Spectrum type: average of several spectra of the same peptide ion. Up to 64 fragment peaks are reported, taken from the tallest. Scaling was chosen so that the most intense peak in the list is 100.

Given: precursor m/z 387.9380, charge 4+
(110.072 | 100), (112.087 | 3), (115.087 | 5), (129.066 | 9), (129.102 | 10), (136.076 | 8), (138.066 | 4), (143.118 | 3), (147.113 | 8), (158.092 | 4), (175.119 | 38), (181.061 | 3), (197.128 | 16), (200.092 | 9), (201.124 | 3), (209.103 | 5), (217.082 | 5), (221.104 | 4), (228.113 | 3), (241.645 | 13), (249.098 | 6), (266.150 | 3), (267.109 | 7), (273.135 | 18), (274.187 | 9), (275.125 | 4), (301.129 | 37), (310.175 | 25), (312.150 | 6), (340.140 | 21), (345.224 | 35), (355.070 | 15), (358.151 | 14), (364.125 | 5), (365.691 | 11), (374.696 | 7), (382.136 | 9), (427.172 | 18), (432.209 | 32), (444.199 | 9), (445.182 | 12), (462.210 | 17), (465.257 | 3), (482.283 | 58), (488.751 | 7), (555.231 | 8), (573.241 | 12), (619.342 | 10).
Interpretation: HYGSQIDEHHAVR [99%]
Modifications: none | Elemental formula: C66H97N23O21 | Calculated mass: 1547.7229 Da | Bond coverage: 11 of 12 | Source protein: Aminomethyltransferase (gcvT, P27248)
Fragment annotation:
(110.072 | 100) = immonium H, (112.087 | 3) = immonium R-NH3, (115.087 | 5) = ?, (129.066 | 9) = ?, (129.102 | 10) = ?, (136.076 | 8) = immonium Y, (138.066 | 4) = ?, (143.118 | 3) = ?, (147.113 | 8) = ?, (158.092 | 4) = y1-NH3, (175.119 | 38) = y1, (181.061 | 3) = ?, (197.128 | 16) = ?, (200.092 | 9) = ?, (201.124 | 3) = ?, (209.103 | 5) = internal HA, (217.082 | 5) = ?, (221.104 | 4) = ?, (228.113 | 3) = ?, (241.645 | 13) = y4^2, (249.098 | 6) = internal EH-H2O, (266.150 | 3) = ?, (267.109 | 7) = internal EH, (273.135 | 18) = a2, (274.187 | 9) = y2, (275.125 | 4) = internal HH, (301.129 | 37) = b2, (310.175 | 25) = y5^2, (312.150 | 6) = ?, (340.140 | 21) = b3-H2O, (345.224 | 35) = y3, (355.070 | 15) = ?, (358.151 | 14) = b3, (364.125 | 5) = internal DEH-H2O, (365.691 | 11) = y6-H2O^2, (374.696 | 7) = y6^2, (382.136 | 9) = internal DEH, (427.172 | 18) = b4-H2O, (432.209 | 32) = y7^2, (444.199 | 9) = ?, (445.182 | 12) = b4, (462.210 | 17) = ?, (465.257 | 3) = y4-NH3, (482.283 | 58) = y4, (488.751 | 7) = y8^2, (555.231 | 8) = b5-H2O, (573.241 | 12) = b5, (619.342 | 10) = y5.

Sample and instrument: Source organism: Escherichia coli. The data were collected using HCD fragmentation.